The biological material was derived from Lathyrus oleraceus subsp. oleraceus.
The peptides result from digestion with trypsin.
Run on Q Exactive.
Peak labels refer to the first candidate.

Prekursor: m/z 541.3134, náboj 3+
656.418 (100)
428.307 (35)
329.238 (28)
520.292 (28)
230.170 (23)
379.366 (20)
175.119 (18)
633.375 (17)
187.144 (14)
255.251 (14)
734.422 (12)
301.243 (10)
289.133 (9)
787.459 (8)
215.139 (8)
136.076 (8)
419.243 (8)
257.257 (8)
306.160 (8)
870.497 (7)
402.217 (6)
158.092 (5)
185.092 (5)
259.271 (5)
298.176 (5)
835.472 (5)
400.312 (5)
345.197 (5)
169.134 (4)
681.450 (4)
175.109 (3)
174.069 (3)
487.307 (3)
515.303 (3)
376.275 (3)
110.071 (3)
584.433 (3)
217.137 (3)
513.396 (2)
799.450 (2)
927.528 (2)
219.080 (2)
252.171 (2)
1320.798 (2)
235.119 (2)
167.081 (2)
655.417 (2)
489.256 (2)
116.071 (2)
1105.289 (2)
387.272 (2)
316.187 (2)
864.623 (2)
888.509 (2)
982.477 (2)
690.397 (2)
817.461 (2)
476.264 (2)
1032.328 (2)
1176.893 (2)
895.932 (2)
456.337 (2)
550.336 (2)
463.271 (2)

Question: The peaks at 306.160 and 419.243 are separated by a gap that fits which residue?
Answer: gap=113.083; residue=leucine or isoleucine (L/I); residue mass=113.084

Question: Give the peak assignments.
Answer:
y1	175.119
y2	306.160
y3	419.243
y4	520.292
y5	633.375
y6	734.422
y7	835.472
b1	329.238
b2	428.307
b4	656.418
b5	787.459
b6	888.509
y1-NH3	158.092
y2-NH3	289.133
y3-NH3	402.217
y7-H2O	817.461
b6-H2O	870.497
a1	301.243
a2	400.312
a3	513.396
internal TL-CO	187.144
internal TL	215.139
internal TTL-H2O	298.176
internal TTL	316.187
whole tag	230.170

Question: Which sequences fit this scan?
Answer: [+229.1629]-VVLDMTTLTIMR (prob. 99%)

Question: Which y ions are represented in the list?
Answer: y1, y2, y3, y4, y5, y6 and y7.

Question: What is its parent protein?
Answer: 26S proteasome regulatory subunit S10B B (KIW84_050146, A0A9D4WIM2, Pisum sativum), residues 106 to 117 (other genes whose proteins hold it: 1).